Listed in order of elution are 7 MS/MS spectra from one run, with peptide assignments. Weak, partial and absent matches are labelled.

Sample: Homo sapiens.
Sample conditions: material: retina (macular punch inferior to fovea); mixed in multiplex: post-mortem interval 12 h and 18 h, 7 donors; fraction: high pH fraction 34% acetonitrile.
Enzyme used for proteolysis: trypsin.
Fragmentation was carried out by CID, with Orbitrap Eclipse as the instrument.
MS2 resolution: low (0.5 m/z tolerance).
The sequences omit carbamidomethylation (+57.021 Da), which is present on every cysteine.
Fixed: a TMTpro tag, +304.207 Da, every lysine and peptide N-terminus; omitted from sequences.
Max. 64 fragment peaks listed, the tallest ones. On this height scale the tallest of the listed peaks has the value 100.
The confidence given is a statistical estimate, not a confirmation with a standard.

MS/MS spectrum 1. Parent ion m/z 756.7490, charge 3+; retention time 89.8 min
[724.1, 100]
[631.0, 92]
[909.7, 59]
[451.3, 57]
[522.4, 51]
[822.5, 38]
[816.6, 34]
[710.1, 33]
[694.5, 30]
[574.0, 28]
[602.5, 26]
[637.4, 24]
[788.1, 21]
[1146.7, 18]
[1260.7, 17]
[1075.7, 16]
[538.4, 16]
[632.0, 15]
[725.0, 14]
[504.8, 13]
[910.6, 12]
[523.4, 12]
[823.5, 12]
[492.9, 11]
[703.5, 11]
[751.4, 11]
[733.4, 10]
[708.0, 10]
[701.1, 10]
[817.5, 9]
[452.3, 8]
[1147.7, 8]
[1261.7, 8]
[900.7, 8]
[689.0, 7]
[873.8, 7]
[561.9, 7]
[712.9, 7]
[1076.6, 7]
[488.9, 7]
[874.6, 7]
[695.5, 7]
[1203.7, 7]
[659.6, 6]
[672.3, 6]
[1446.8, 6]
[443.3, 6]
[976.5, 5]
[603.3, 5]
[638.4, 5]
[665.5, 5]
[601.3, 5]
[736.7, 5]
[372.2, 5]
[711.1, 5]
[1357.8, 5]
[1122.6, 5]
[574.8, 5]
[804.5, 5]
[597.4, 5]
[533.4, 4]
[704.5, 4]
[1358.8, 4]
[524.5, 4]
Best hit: VDAILCVAGGWAGGN[Deamidated]AK
Confidence in the match: 0.98
Share of listed intensity explained: 78%
Cleavages seen: 12 of 16
From protein: Dihydropteridine reductase (QDPR, P09417)
Position in protein: 80-96
Stretches of unproven order: V1-I4, L5-C6
Explained peaks: 451.3 (y1) | 452.3 (y1 iso1) | 504.8 (y7 2+) | 522.4 (y2) | 523.4 (y2 iso1) | 533.4 (y8 2+) | 538.4 (b7 2+) | 561.9 (y9 2+) | 574.0 (b8 2+) | 597.4 (y10 2+) | 602.5 (b9 2+) | 631.0 (b10 2+) | 637.4 (y3) | 638.4 (y3 iso1) | 694.5 (y4) | 695.5 (y4 iso1) | 703.5 (b4) | 704.5 (b4 iso1) | 724.1 (b11 2+) | 733.4 (y5-H2O) | 751.4 (y5) | 788.1 (b13 2+) | 804.5 (y6-H2O) | 816.6 (b14 2+ or b5) | 822.5 (y6) | 823.5 (y6 iso1) | 909.7 (b16 2+) | 976.5 (b6) | 1075.7 (b7) | 1076.6 (b7 iso1) | 1122.6 (y9) | 1146.7 (b8) | 1147.7 (b8 iso1) | 1203.7 (b9) | 1260.7 (b10) | 1261.7 (b10 iso1) | 1446.8 (b11)

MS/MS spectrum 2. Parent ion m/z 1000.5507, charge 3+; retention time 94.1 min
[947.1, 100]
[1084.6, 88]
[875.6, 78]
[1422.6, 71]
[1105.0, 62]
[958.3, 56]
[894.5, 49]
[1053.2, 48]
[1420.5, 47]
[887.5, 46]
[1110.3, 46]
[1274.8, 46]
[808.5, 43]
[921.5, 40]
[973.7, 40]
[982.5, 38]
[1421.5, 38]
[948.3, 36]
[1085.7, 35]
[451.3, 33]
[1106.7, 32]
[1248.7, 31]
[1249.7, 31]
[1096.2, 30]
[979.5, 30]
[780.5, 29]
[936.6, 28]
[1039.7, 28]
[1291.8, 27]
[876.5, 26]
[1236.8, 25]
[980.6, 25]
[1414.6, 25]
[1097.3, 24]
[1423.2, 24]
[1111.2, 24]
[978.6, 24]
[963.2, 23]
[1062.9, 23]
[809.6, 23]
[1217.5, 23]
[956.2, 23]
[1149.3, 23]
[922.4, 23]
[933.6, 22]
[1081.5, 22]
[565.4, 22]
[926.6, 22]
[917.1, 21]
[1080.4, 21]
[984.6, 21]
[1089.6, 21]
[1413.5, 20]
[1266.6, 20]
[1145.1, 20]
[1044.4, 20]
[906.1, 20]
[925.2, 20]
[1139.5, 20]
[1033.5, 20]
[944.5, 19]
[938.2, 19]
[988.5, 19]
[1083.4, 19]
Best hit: LFQDLYPFIQGEHVLNSQNK at M+1
Confidence in the match: 0.90
Share of listed intensity explained: 40%
Cleavages seen: 7 of 19
From protein: Junctional cadherin 5-associated protein (JCAD, Q9P266)
Position in protein: 207-226
Stretches of unproven order: L1-D4, P7-H13, V14-L15, S17-N19
Explained peaks: 451.3 (y1) | 565.4 (y2 or b2) | 780.5 (y4) | 808.5 (b4) | 809.6 (b4 iso1) | 894.5 (y5) | 921.5 (b5) | 922.4 (b5 iso1) | 938.2 (b13-H2O 2+) | 947.1 (b13 2+) | 958.3 (y14 2+) | 1039.7 (y15 2+) | 1053.2 (b15 2+) | 1084.6 (b6) | 1085.7 (b6 iso1) | 1089.6 (y7-NH3) | 1096.2 (y16 2+) | 1106.7 (y7) | 1110.3 (b16 2+) | 1217.5 (y18 2+ or b18 2+) | 1274.8 (b19 2+)

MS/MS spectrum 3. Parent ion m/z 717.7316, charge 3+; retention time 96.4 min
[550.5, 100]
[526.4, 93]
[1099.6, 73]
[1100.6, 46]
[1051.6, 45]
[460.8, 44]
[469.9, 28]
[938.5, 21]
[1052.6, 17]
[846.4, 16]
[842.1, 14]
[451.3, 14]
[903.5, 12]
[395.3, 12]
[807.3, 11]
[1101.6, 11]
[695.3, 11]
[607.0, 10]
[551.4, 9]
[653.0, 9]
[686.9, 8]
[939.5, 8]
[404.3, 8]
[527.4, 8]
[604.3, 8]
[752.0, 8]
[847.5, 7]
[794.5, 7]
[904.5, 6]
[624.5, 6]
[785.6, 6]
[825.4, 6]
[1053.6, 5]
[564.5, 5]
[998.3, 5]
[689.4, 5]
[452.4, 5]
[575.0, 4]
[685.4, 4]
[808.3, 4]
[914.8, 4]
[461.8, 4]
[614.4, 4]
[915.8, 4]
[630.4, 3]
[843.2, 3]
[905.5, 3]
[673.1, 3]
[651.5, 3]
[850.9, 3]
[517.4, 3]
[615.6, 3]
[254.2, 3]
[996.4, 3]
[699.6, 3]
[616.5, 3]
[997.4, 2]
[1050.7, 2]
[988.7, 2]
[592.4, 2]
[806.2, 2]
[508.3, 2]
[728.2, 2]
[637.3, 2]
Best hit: CTATSLIPVGPIQWFR at M+1
Confidence in the match: 0.99
Share of listed intensity explained: 67%
Cleavages seen: 9 of 15
From protein: Tyrosine-protein phosphatase non-receptor type substrate 1 (SIRPA, P78324)
Position in protein: 55-70
Stretches of unproven order: C1-A3, T4-S5, P11-Q13, W14-F15
Explained peaks: 469.9 (b6 2+) | 508.3 (y3) | 526.4 (b7 2+) | 550.5 (y9 2+) | 575.0 (b8 2+) | 607.0 (y10 2+) | 624.5 (b9 2+) | 637.3 (b3) | 653.0 (b10 2+) | 807.3 (b5-H2O) | 808.3 (b5-H2O iso1) | 825.4 (b5) | 846.4 (y6) | 847.5 (y6 iso1) | 903.5 (y7) | 904.5 (y7 iso1) | 938.5 (b6) | 939.5 (b6 iso1) | 988.7 (b15 2+) | 1051.6 (b7) | 1052.6 (b7 iso1) | 1099.6 (y9) | 1100.6 (y9 iso1)

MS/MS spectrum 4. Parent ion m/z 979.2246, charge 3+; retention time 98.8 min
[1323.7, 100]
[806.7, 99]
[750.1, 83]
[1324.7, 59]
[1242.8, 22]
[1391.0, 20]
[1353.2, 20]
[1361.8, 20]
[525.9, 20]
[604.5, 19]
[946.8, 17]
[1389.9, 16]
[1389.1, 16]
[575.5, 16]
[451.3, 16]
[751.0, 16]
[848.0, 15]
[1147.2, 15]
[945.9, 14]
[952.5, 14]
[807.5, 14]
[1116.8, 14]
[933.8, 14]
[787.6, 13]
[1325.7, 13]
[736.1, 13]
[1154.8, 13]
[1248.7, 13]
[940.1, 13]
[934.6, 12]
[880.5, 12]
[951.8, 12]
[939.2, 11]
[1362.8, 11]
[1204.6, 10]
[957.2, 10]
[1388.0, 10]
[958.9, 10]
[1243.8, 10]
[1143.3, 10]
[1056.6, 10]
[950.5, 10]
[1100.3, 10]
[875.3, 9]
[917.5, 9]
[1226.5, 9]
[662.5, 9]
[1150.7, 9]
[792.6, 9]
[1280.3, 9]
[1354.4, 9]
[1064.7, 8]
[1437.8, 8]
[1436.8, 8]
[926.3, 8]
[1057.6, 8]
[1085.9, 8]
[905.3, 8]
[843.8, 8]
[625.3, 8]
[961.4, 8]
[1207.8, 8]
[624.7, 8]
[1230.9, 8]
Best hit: AVSFIGNGVVIHLPGLFEEAEK at M+1
Confidence in the match: 0.85
Share of listed intensity explained: 49%
Cleavages seen: 9 of 21
From protein: Adenylosuccinate synthetase isozyme 1 (ADSS1, Q8N142)
Position in protein: 94-115
Stretches of unproven order: S3-V10, G15-L16, F17-E21
Explained peaks: 451.3 (y1) | 624.7 (b10 2+) | 662.5 (y9 2+) | 750.1 (b12 2+) | 787.6 (y11 2+) | 806.7 (b13 2+) | 940.1 (b16 2+) | 1056.6 (y6) | 1057.6 (y6 iso1) | 1226.5 (y8) | 1230.9 (y20 2+) | 1242.8 (b21 2+) | 1248.7 (b10) | 1280.3 (y21 2+) | 1323.7 (y9) | 1324.7 (y9 iso1) | 1361.8 (b11) | 1362.8 (b11 iso1) | 1436.8 (y10) | 1437.8 (y10 iso1)

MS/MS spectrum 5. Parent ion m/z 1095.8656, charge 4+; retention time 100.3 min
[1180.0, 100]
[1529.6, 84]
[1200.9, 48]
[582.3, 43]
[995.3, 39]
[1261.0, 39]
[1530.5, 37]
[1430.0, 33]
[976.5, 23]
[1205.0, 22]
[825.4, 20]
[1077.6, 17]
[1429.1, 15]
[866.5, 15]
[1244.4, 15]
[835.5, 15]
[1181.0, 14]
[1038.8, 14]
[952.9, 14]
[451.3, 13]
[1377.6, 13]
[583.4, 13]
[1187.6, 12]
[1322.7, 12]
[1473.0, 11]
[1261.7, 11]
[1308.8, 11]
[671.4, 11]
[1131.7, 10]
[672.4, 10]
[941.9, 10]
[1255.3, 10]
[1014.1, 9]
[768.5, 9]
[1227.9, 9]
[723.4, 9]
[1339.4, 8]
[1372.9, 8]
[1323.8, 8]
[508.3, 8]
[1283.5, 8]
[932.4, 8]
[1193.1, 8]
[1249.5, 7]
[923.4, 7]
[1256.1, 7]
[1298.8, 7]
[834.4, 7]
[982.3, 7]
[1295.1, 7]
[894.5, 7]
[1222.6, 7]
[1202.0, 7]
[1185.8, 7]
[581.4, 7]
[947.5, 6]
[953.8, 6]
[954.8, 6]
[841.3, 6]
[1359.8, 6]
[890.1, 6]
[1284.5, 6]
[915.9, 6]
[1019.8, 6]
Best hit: NSFGLAPAAPLQVHAPLSPNQTVEISLPLSTVGSVMK at M+1
Confidence in the match: 0.90
Share of listed intensity explained: 33%
Cleavages seen: 13 of 36
From protein: AP-1 complex subunit beta-1 (AP1B1, Q10567)
Position in protein: 769-805
Stretches of unproven order: N1-A6, P7-A15, P16-L17, P19-T22, V23-E24, P28-V32, S34-V35
Explained peaks: 451.3 (y1) | 582.3 (y2) | 583.4 (y2 iso1) | 768.5 (y4) | 825.4 (y5) | 866.5 (a6) | 890.1 (b15 2+) | 894.5 (b6) | 932.4 (y15 2+) | 995.3 (b17 2+) | 1038.8 (b18 2+) | 1322.7 (y10) | 1323.8 (y10 iso1) | 1372.9 (b24 2+) | 1429.1 (b25 2+) | 1473.0 (b26 2+) | 1529.6 (b27 2+)

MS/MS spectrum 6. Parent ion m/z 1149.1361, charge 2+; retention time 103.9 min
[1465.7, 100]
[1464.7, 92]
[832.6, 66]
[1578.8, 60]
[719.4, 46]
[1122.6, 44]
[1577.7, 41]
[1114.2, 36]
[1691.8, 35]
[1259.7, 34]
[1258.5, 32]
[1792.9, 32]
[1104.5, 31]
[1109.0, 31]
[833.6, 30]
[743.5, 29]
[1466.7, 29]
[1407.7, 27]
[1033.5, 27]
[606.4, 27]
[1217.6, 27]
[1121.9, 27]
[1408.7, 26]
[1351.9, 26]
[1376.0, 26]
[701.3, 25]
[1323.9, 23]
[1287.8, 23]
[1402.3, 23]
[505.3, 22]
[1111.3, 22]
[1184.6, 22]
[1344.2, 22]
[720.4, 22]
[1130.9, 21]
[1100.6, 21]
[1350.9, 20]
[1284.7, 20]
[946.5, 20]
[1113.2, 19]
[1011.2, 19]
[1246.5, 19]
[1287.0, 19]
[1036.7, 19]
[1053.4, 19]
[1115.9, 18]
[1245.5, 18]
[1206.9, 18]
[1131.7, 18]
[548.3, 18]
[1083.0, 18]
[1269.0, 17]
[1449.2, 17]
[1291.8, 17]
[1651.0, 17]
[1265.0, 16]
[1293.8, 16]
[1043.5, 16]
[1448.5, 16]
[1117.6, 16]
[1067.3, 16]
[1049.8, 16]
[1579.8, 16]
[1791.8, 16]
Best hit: SITIIGGGFLGSELACALGR at M+1
Confidence in the match: 0.65
Explained peaks: 505.3 (b2) | 606.4 (b3) | 701.3 (b4-H2O) | 719.4 (b4) | 720.4 (b4 iso1) | 832.6 (b5) | 833.6 (b5 iso1) | 946.5 (b7) | 1033.5 (y10) | 1122.6 (a9) | 1293.8 (y12) | 1407.7 (y14) | 1408.7 (y14 iso1) | 1464.7 (y15) | 1465.7 (y15 iso1) | 1577.7 (y16) | 1791.8 (y18)

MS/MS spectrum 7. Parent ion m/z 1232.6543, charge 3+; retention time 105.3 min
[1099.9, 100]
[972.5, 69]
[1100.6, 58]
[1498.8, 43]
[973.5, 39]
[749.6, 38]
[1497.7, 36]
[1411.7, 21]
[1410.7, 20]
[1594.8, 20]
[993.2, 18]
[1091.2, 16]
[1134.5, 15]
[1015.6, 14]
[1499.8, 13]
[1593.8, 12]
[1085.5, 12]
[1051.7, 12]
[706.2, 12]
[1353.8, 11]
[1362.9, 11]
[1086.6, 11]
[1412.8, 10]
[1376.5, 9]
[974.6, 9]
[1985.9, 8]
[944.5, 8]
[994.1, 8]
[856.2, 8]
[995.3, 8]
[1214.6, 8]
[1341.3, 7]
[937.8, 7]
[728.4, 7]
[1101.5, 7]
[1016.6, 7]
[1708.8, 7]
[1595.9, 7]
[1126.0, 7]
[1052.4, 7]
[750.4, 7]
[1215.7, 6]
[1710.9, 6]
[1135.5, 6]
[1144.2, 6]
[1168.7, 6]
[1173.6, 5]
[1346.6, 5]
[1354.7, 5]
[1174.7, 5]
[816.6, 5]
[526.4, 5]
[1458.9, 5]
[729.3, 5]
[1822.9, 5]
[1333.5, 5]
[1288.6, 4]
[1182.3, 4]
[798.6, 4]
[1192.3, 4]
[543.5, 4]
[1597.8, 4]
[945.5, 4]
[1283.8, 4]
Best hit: VVAELQAGTCFIN[Deamidated]NYNVSPVELPFGGYK
Confidence in the match: 0.45
Other candidates: VVAELQAGTCFINNYNVSPVELPFGGYK at M+1 (0.35); VVAELQAGTCFINN[Deamidated]YNVSPVELPFGGYK (0.15)
From protein: 4-trimethylaminobutyraldehyde dehydrogenase (ALDH9A1, P49189)
Position in protein: 434-461
Explained peaks (top candidate): 543.5 (y7 2+) | 706.2 (y10 2+) | 728.4 (y4) | 749.6 (y11 2+) | 816.6 (b5) | 856.2 (y13 2+) | 944.5 (b6) | 945.5 (b6 iso1) | 972.5 (y6) | 973.5 (y6 iso1) | 993.2 (b15 2+) | 1015.6 (b7) | 1016.6 (b7 iso1) | 1085.5 (y7) | 1091.2 (b17-H2O 2+) | 1099.9 (b17 2+) | 1134.5 (b18-H2O 2+) | 1173.6 (b9) | 1174.7 (b9 iso1) | 1182.3 (y18 2+) | 1192.3 (b19 2+) | 1214.6 (y8) | 1215.7 (y8 iso1) | 1333.5 (b10) | 1341.3 (y21 2+) | 1353.8 (b22-H2O 2+) | 1362.9 (b22 2+) | 1376.5 (y22 2+) | 1410.7 (y10) | 1411.7 (b23 2+) | 1497.7 (y11) | 1593.8 (b12) | 1708.8 (b13) | 1710.9 (y13) | 1822.9 (b14) | 1985.9 (b15)